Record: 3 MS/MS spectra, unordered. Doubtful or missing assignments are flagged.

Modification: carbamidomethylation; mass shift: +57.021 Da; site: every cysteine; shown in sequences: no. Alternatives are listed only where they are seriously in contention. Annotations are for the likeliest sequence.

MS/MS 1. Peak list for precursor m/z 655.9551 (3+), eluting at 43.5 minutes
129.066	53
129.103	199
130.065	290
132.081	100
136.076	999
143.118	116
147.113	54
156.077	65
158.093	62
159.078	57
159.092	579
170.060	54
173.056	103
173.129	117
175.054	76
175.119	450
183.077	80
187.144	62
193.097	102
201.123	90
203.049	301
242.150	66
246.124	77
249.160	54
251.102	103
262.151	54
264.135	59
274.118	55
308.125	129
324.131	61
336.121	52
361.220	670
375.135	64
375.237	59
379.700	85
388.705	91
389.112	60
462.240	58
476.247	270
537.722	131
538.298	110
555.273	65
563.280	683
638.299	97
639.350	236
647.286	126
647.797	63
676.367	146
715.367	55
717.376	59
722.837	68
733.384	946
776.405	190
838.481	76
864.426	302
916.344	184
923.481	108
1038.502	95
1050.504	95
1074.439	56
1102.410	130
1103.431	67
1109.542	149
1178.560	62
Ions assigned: y1 175.119, y3 361.220, y4 476.247, y5 563.280, y6 676.367, y7 733.384, y8 864.426, y9 1050.504, y10 1178.560, y12^2+ 722.837, b2 173.056, b3 336.121, b8 916.344, y1-NH3 158.093, a3 308.125, int. LS-CO 173.129, int. LS 201.123, int. ADH 324.131, immonium Y 136.076, immonium W 159.092
Sequence: GDYADHQ(+0.98)QWMGLSDSVR, moderate, 80%; GDYADHQQ(+0.98)WMGLSDSVR, very weak, 15%
The fragments leave the site open.

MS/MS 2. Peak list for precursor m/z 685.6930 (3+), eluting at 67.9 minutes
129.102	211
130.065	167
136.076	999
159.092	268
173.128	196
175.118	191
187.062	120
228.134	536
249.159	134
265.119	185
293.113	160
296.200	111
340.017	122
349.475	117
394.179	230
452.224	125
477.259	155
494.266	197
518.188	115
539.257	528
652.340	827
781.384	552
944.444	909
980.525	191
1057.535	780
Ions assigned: y1 175.118, y3 452.224, y4 539.257, y5 652.340, y6 781.384, y7 944.444, y8 1057.535, b2 228.134, b9-H2O 980.525, int. YE-CO 265.119, int. YE 293.113, immonium Y 136.076, immonium W 159.092
Sequence: LNVLEGSWVLYELSNYR, very strong, 99%
Bond coverage: 8 of 16
Peptide ends: one end was not made by the enzyme

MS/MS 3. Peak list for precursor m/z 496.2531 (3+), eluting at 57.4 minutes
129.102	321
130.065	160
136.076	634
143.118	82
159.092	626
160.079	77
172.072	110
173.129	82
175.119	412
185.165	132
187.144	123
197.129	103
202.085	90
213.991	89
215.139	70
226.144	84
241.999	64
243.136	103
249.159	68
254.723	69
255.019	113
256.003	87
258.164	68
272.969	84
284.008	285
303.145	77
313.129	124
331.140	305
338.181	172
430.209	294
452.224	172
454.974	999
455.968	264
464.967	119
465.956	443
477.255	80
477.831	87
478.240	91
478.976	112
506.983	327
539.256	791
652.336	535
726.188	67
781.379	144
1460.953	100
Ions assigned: y1 175.119, y2 338.181, y3 452.224, y4 539.256, y5 652.336, y6 781.379, b3 331.140, b4 430.209, b3-H2O 313.129, a3 303.145, int. EL-CO 215.139, int. EL 243.136, immonium Y 136.076, immonium W 159.092
Sequence: GSWVLYELSNYR, very strong, 99%
Bond coverage: 8 of 11
Peptide ends: one end was not made by the enzyme

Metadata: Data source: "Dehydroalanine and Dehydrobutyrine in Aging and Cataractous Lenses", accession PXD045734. The sample originates from Homo sapiens. Recorded for this sample: material: lens fiber cells; extract: urea-insoluble fraction; lens region: inner nucleus. Proteins were proteolysed with trypsin. Instrument: Q Exactive; fragmentation: HCD.